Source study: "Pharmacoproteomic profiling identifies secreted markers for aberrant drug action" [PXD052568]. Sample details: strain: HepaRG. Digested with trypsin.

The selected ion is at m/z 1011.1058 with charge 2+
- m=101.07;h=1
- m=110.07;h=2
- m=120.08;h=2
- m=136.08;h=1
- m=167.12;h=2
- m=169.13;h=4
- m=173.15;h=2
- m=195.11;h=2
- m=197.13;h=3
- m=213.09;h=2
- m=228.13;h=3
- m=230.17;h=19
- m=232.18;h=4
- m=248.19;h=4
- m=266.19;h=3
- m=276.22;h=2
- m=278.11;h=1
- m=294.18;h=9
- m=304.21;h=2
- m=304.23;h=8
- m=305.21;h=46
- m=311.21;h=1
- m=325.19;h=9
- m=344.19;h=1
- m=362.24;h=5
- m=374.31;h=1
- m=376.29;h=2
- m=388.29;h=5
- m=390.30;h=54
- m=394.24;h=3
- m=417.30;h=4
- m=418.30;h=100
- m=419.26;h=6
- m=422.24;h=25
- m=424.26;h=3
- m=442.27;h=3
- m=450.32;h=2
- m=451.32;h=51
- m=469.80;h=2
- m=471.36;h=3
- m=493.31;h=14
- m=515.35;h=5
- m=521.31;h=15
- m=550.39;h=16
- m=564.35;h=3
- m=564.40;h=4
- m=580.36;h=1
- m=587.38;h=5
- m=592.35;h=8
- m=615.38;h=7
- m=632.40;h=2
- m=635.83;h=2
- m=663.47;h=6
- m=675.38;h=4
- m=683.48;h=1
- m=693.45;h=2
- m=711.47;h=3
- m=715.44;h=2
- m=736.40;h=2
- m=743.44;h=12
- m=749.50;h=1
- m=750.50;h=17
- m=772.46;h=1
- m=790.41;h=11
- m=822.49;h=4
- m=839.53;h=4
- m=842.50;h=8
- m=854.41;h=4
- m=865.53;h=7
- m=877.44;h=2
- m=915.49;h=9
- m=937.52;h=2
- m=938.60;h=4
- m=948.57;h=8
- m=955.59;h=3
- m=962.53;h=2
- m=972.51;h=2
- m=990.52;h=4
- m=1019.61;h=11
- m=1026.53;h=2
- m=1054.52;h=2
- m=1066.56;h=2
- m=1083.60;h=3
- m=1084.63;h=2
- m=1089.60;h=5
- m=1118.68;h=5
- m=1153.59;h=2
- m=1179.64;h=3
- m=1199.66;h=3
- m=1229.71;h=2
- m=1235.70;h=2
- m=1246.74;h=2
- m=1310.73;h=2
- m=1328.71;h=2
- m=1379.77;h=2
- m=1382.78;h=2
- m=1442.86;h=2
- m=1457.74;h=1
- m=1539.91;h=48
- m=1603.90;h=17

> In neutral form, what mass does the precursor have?
That works out to 2020.197 Da: (m/z − 1.00728) × 2.

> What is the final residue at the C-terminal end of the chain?
K (lysine).

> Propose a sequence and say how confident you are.
(tmtpro)-LPPVQVAM(ox)DSLVK(tmtpro) 99%

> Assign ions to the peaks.
101.07 Q immonium
167.12 PP-CO internal
169.13 PV-CO internal
195.11 PP internal
197.13 PV internal
228.13 VQ internal
294.18 PPV internal
305.21 cleaved tag
325.19 PVQ internal
390.30 a_1+
418.30 b_1+
422.24 PPVQ internal
424.26 PVQV internal
451.32 y_1+
515.35 b_2+
521.31 PPVQV internal
550.39 y_2+
592.35 PPVQVA internal
663.47 y_3+
683.48 a_4+
711.47 b_4+
750.50 y_4+
839.53 b_5+
865.53 y_5+
938.60 b_6+
948.57 y_6-CH4SO+
1019.61 y_7-CH4SO+
1083.60 y_7+
1118.68 y_8-CH4SO+
1246.74 y_9-CH4SO+
1310.73 y_9+
1442.86 y_11-CH4SO+
1539.91 y_12-CH4SO+
1603.90 y_12+